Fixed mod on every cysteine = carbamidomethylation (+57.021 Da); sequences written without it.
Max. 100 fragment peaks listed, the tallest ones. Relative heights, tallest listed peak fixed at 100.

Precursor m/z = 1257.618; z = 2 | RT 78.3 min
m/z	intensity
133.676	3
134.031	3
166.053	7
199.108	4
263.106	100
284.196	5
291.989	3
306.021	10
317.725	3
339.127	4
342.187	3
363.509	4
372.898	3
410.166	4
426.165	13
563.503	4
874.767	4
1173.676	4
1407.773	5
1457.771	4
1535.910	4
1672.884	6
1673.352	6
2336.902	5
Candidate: FFDDPMLLELAKQDVVLNYPM(+15.99)
Chance of being right: 0.60
Measured neutral mass: 2513.221 Da
Fragment matches: y1 (166.05), y2-CH4SO (199.11), y2 (263.11), int PML (342.19), b3 (410.17), y3 (426.17)

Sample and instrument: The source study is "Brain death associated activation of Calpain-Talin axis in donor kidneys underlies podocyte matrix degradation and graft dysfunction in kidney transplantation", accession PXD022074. Taxonomy: Homo sapiens. Proteolytic enzyme: trypsin. The spectra were recorded on Q Exactive HF.